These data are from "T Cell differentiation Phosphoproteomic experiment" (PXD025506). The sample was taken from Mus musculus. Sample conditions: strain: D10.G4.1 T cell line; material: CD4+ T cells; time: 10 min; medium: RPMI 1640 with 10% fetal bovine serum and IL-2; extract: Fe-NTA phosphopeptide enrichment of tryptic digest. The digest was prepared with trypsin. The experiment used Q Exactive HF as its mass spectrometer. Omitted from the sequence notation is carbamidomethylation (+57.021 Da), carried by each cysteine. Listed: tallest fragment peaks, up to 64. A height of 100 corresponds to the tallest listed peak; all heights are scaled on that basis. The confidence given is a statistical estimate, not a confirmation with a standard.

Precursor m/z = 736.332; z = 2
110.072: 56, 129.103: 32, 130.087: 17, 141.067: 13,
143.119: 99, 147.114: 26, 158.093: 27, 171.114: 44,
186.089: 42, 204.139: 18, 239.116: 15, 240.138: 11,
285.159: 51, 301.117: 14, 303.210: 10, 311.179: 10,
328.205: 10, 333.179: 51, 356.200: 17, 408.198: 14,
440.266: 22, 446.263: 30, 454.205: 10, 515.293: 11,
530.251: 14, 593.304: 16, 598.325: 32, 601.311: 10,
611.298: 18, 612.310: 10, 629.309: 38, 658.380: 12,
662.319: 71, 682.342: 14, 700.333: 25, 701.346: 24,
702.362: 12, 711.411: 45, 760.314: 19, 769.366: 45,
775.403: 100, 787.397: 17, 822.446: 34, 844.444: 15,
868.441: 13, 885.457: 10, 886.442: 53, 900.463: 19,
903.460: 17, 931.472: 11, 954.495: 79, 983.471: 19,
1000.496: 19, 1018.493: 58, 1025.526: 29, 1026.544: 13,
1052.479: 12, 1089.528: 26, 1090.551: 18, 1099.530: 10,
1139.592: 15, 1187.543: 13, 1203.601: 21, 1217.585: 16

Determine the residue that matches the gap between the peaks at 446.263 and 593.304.
Observed 147.041, residue mass 147.035, matched to methionine (M) with oxidation.

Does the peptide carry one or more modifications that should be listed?
Yes, namely phosphorylation on S8 and oxidation on M9.

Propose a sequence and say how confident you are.
1. GLNADQLS(ph)M(ox)LGEK (prob. 99%)

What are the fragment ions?
147.114: y1; 333.179: y3; 446.263: y4; 593.304: y5; 171.114: b2; 285.159: b3; 356.200: b4; 129.103: y1-18; 130.087: y1-17; 662.319: y6-98; 775.403: y7-98; 903.460: y8-98; 1018.493: y9-98; 1052.479: y9-64; 1089.528: y10-98; 143.119: a2; 301.117: internal NAD

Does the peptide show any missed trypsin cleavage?
Zero missed sites.

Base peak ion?
At m/z 775.403 the ion is y7-98, which denotes the last 7 residues (LSMLGEK), charge 1+ after loss of phosphoric acid.